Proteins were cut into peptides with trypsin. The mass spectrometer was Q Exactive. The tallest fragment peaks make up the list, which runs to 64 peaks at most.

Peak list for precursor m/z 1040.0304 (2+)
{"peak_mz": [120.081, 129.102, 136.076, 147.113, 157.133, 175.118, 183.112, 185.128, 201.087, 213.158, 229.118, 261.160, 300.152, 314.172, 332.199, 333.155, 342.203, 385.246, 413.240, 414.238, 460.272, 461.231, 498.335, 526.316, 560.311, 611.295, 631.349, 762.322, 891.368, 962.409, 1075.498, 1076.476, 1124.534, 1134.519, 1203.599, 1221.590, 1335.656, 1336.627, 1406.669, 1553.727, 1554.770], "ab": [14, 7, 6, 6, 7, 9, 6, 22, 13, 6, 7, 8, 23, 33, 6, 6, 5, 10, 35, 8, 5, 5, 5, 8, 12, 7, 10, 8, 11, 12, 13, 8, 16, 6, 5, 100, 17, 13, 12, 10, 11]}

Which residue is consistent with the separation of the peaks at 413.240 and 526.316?
With a residue mass of 113.084, leucine or isoleucine (L/I) matches the gap of 113.076.

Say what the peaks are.
immonium F: 120.081
y1-H2O: 129.102
immonium Y: 136.076
y1: 147.113
a2: 157.133
b2: 185.128
int(AE): 201.087
int(VL): 213.158
int(EV): 229.118
int(LF): 261.160
int(AEV): 300.152
b3: 314.172
int(FAN): 333.155
b4: 413.240
y4: 460.272
b5: 526.316
y11++: 611.295
y10: 1124.534
y11-H2O: 1203.599
y11: 1221.590
y12: 1335.656
y13: 1406.669
y14: 1553.727

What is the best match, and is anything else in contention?
IAEVLFANPPSSTYEEALK
Posterior probability: 0.99

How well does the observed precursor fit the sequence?
Calc. m/z 1040.0359, error -5.3 ppm.

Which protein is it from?
Regulator of microtubule dynamics protein 1 (Rmdn1, Q4G069), residues 228 to 246.

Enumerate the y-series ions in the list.
y1, y4, y10, y11, y12, y13 and y14.

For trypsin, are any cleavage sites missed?
No, none.